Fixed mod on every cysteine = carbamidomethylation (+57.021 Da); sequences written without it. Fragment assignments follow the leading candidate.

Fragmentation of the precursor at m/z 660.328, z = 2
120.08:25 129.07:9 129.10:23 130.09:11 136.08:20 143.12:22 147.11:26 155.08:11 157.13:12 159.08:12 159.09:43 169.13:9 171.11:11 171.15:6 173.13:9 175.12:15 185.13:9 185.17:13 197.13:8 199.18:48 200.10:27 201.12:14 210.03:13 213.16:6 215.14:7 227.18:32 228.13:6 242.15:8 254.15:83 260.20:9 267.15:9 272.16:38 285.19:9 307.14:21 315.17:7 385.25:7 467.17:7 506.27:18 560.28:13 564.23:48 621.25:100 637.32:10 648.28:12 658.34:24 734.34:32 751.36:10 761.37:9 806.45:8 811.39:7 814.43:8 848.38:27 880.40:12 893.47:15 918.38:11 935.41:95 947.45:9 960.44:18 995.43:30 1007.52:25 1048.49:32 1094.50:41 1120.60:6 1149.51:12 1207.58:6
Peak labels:
y(1) +K 147.11
y(2) +C 307.14
y(3) +C 467.17
y(4) +P 564.23
y(5) +G 621.25
y(6) +L 734.34
y(7) +N 848.38
y(8) +S 935.41
y(9) +L 1048.49
b(2) +AS 159.08
b(3) +L 272.16
b(4) +L 385.25
y(1)-18 129.10
y(1)-17 130.09
y(8)-17 918.38
b(3)-18 254.15
internal-LG-28 143.12
internal-GP 155.08
internal-LG 171.11
internal-SL-28 173.13
internal-LL-28 199.18
internal-SL 201.12
internal-LL 227.18
internal-NL 228.13
internal-LSN 315.17
Assignment: ASLLSNLGPCCK
Posterior probability: 99%
PTMs: only the fixed ones | Elemental formula: C54H94N16O18S2 | Calculated monoisotopic mass: 1318.6373 Da | Matched intensity: 57% | Bond coverage: 10 of 11 | Protein's organism: Homo sapiens | Precursor neutral mass: 1318.641 Da | Residues the ladder does not order: A1-S2

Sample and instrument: The biological source of the sample is Homo sapiens. The sample: strain: A375 melanoma cell line; material: cells; extract: streptavidin enrichment of biotinylated proteins. Digestion of the proteins employed trypsin. Instrument: Q Exactive, HCD.